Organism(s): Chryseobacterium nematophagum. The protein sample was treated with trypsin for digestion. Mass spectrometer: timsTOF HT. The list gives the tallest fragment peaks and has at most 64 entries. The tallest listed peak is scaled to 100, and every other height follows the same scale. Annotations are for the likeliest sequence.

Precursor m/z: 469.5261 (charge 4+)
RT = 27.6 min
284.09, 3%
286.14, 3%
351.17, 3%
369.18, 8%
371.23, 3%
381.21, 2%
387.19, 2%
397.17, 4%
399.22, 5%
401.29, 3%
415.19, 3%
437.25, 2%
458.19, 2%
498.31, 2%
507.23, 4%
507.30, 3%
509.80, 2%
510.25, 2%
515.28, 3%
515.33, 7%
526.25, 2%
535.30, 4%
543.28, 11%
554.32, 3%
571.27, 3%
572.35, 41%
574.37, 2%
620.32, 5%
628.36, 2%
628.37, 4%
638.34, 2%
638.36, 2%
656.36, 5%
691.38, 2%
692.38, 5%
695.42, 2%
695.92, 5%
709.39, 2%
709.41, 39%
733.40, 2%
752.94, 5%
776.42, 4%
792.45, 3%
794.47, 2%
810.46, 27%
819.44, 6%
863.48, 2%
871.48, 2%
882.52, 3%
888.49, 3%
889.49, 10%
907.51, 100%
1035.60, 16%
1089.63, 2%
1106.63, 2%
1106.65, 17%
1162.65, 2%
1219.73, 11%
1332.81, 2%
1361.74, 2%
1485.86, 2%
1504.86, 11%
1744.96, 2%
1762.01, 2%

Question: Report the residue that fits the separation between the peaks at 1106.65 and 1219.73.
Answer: gap=113.08; residue=leucine or isoleucine (L/I); residue mass=113.08

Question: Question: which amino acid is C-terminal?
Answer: That is arginine (R).

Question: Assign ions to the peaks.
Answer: y3 +IIR at 401.29; y4 +N at 515.33; y5 +G at 572.35; y6 +H at 709.41; y7 +T at 810.46; y8 +P at 907.51; y9 +K at 1035.60; y10 +A at 1106.65; y11 +L at 1219.73; y12 +L at 1332.81; y13++ +G at 695.42; y14 +N[Deamidated] at 1504.86; y14++ at 752.94; y16 +KE at 1762.01; b3 +LKE at 371.23; b5 +N[Deamidated]G at 543.28; b6 +L at 656.36; y4-NH3 at 498.31; y6-NH3 at 692.38; y7-H2O at 792.45; y8-H2O at 889.49; y16-NH3 at 1744.96; b5-NH3 at 526.25; b6-H2O at 638.36; a5 at 515.28; a6 at 628.37; internal N[Deamidated]GL at 286.14; internal N[Deamidated]GLL at 399.22; internal EN[Deamidated]GL at 415.19; internal PTHGN at 507.23; internal PTHGNI at 620.32

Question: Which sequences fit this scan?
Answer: {"LKEN[Deamidated]GLLAKPTHGNIIR": "very likely"}